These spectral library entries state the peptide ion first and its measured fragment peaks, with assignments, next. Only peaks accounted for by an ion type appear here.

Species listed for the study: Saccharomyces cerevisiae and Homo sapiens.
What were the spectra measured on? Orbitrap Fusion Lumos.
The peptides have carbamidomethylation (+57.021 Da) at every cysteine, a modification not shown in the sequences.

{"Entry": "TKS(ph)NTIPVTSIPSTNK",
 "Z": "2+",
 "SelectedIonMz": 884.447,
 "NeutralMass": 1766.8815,
 "ms2": [
  {"moz": 1043.571, "rel": 100, "annotation": "y10"},
  {"moz": 546.288, "rel": 58, "annotation": "y5"},
  {"moz": 627.344, "rel": 28, "annotation": "b6-H3PO4"},
  {"moz": 835.457, "rel": 24, "annotation": "p-H3PO4++"},
  {"moz": 725.320, "rel": 15, "annotation": "b6"},
  {"moz": 230.149, "rel": 13, "annotation": "b2"},
  {"moz": 1440.764, "rel": 11, "annotation": "y14-H3PO4"},
  {"moz": 847.449, "rel": 10, "annotation": "y8"},
  {"moz": 707.310, "rel": 9, "annotation": "b6-H2O"},
  {"moz": 1156.653, "rel": 6, "annotation": "y11"},
  {"moz": 1025.559, "rel": 6, "annotation": "y10-H2O"},
  {"moz": 746.402, "rel": 6, "annotation": "y7"},
  {"moz": 528.277, "rel": 5, "annotation": "y5-H2O"},
  {"moz": 529.262, "rel": 5, "annotation": "y5-NH3"},
  {"moz": 1124.630, "rel": 5, "annotation": "b11-H3PO4"},
  {"moz": 514.260, "rel": 5, "annotation": "b5-H3PO4"},
  {"moz": 212.138, "rel": 5, "annotation": "b2-H2O"},
  {"moz": 659.371, "rel": 4, "annotation": "y6"},
  {"moz": 1371.741, "rel": 4, "annotation": "y13"},
  {"moz": 1222.603, "rel": 4, "annotation": "b11"},
  {"moz": 875.442, "rel": 4, "annotation": "p-H2O++"},
  {"moz": 1026.550, "rel": 3, "annotation": "y10-NH3"},
  {"moz": 1204.594, "rel": 3, "annotation": "b11-H2O"},
  {"moz": 1538.735, "rel": 3, "annotation": "y14"},
  {"moz": 594.226, "rel": 3, "annotation": "b5-H2O"},
  {"moz": 612.239, "rel": 3, "annotation": "b5"},
  {"moz": 362.203, "rel": 3, "annotation": "y3"}
]}
Estimated probability: 0.98